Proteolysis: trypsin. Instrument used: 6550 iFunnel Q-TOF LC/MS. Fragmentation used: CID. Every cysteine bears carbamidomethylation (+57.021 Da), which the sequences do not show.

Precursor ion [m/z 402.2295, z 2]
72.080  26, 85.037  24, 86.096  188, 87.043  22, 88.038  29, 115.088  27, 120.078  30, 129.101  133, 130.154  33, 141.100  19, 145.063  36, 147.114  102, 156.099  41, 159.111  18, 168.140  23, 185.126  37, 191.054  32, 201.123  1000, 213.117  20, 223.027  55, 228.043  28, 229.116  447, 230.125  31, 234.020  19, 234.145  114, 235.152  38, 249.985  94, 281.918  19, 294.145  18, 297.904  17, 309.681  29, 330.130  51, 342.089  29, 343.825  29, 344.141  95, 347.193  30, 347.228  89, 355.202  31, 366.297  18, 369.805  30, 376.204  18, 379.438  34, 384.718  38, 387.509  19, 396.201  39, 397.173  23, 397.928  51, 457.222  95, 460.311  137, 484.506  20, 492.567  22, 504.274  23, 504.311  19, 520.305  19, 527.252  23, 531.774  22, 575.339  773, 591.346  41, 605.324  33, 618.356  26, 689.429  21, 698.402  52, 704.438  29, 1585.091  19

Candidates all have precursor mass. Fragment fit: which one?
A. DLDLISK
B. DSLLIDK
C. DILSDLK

(A)

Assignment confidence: fairly high, 95%
Fragment assignments: y1+ = 147.114; y2+ = 234.145; y3+ = 347.228; y4+ = 460.311; y5+ = 575.339; b2+ = 229.116; b3+ = 344.141; b4+ = 457.222; y1-H2O+ = 129.101; a1+ = 88.038; a2+ = 201.123; imm. L/I = 86.096